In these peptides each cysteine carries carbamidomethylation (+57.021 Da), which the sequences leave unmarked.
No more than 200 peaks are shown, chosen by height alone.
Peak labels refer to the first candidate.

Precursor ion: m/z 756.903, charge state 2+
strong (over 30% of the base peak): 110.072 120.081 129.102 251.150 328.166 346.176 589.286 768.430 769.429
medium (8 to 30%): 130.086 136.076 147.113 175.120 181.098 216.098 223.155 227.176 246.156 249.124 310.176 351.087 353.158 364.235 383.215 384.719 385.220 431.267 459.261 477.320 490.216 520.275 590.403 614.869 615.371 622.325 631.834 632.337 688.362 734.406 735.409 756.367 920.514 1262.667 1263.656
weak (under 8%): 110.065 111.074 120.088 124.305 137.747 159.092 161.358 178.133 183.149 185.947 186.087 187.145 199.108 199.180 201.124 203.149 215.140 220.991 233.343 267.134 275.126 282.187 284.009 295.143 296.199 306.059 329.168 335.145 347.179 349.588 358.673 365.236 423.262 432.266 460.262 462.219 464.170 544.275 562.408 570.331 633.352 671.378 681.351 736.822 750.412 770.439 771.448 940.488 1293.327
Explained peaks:
175.12 y1 +R
246.16 y2 +A
383.22 y3 +H
520.28 y4 +H
633.35 y5 +L
734.41 y6 +T
920.51 y8 +SV
1262.67 y12
631.83 y12^2
251.15 b2 +HL
223.16 a2
110.07 imm(H)
111.07 imm(H)+i
632.34 y12^2+i
735.41 y6+i
Proposed peptides:
- HLPSGTSVTLHHAR 99%
Modifications: none | Monoisotopic mass: 1511.7957 Da | Explained intensity: 25% | Protein: Surfactant-associated protein 2 (SFTA2, Q6UW10) | Residues: 56-69 | Neutral mass: 1511.791 Da

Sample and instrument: The material is from Homo sapiens. Ions fragmented via HCD.